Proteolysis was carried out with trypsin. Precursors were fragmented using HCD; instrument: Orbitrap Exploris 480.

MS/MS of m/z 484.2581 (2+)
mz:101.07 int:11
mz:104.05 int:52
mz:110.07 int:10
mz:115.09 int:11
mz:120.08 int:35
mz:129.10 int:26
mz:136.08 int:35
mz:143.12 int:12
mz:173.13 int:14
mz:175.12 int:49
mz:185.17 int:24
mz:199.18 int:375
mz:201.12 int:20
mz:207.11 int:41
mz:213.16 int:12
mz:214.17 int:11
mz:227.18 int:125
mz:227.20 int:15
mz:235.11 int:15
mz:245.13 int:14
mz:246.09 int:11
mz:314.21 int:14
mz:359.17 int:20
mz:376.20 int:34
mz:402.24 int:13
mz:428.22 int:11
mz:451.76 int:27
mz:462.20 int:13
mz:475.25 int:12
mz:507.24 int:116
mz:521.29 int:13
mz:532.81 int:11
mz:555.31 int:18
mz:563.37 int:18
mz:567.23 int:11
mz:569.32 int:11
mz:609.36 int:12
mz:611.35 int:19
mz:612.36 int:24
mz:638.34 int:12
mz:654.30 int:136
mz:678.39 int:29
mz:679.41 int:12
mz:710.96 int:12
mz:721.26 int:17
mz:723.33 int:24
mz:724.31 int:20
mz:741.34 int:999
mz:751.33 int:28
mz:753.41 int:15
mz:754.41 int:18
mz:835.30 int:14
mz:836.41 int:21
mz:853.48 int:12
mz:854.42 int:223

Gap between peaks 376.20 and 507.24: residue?
The gap is 131.04, which matches methionine (M), residue mass 131.04.

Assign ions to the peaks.
mz,ion
104.05,imm. M
120.08,imm. F
173.13,internal LS-CO
175.12,y1
199.18,a2
201.12,internal LS
207.11,internal SF-CO
227.18,b2
235.11,internal SF
245.13,y2-NH3
246.09,internal MN
314.21,b3
359.17,y3-NH3
376.20,y3
475.25,prec-H2O++
507.24,y4
654.30,y5
724.31,y6-NH3
741.34,y6
836.41,y7-H2O
854.42,y7

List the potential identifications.
ILSFMNSR
Assignment confidence: near certain, 99%
Competing matches: none

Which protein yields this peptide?
Chemotaxis receptor methyltransferase CheR, N-terminal (DEACI_4018, A0A8S0Y4S7), residues 45 to 52.

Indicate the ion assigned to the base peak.
The ion y6 gives the peak at m/z 741.34; it corresponds to the last 6 residues (SFMNSR), charge 1+.

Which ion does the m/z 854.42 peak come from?
The ion at m/z 854.42 is y7, corresponding to the last 7 residues (LSFMNSR), charge 1+.

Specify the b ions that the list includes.
b2 and b3.